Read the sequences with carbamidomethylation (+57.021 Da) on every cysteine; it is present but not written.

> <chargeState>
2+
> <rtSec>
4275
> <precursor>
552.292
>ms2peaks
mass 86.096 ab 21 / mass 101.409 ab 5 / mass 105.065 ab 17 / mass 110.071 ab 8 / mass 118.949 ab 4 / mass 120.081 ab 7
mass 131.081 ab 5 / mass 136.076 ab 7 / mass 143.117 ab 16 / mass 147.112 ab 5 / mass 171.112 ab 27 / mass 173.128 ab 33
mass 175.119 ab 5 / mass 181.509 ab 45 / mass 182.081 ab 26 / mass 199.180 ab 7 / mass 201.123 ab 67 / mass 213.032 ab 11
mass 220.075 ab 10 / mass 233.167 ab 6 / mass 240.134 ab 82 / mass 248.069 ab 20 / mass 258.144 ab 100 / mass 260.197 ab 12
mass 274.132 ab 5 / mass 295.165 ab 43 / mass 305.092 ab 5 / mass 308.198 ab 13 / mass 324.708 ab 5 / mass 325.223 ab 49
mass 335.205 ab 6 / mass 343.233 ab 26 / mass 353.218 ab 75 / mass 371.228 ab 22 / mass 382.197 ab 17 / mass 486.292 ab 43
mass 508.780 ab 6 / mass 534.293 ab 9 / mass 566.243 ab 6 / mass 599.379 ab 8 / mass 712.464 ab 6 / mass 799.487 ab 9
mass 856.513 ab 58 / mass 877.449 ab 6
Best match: SCGSLLPELK
Estimated probability: 0.99
Alternative assignments: -
Mods: only the fixed ones; Theoretical neutral mass: 1102.5692 Da; Explained intensity: 42%; Taxon: Homo sapiens; Measured neutral mass: 1102.569 Da; Order not shown by the fragments: P7-E8
Assigned peaks: immonium L/I 86.10; y1 147.11; a2 220.08; int GSL-18 240.13; b2 248.07; int GSL 258.14; y2 260.20; b3 305.09; y3-18 371.23; y4 486.29; y9^2 508.78; y5 599.38; y6 712.46; y7 799.49; y8 856.51

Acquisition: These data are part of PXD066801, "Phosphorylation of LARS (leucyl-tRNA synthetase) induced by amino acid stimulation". This one is from Homo sapiens. Recorded for this sample: strain: HEK293T; material: cells; genotype: overexpression of FLAG-tagged LARS; extract: anti-FLAG affinity purification, in-gel digest of LARS band. enzyme=trypsin. The experiment used Orbitrap Eclipse as its mass spectrometer.